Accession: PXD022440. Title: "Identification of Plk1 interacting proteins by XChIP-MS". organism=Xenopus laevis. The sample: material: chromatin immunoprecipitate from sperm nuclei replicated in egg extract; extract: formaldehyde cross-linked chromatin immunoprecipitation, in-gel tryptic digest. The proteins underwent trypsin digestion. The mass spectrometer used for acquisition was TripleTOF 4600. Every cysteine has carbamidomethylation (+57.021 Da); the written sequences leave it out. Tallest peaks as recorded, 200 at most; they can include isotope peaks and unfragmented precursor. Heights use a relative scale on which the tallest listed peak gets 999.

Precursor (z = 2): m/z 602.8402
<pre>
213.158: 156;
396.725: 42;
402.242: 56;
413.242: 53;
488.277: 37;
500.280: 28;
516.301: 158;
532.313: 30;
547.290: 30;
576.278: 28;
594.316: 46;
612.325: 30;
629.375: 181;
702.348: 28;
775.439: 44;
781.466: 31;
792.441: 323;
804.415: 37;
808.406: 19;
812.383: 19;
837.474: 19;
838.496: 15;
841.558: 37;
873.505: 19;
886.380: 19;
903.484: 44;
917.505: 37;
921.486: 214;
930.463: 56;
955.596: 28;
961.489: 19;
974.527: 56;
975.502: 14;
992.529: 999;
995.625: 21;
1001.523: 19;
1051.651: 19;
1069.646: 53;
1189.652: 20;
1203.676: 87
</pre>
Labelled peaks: 213.158 b2; 396.725 y7^2+; 413.242 b4; 629.375 y6; 792.441 y7; 903.484 y8-H2O; 921.486 y8; 975.502 y9-NH3; 992.529 y9
Putative IDs:
  LVAEYLNGAVR: confident, 99%
Mods: none; Measured neutral mass: 1203.666 Da; Residues whose order the peaks leave open: L1-V2, L6-R11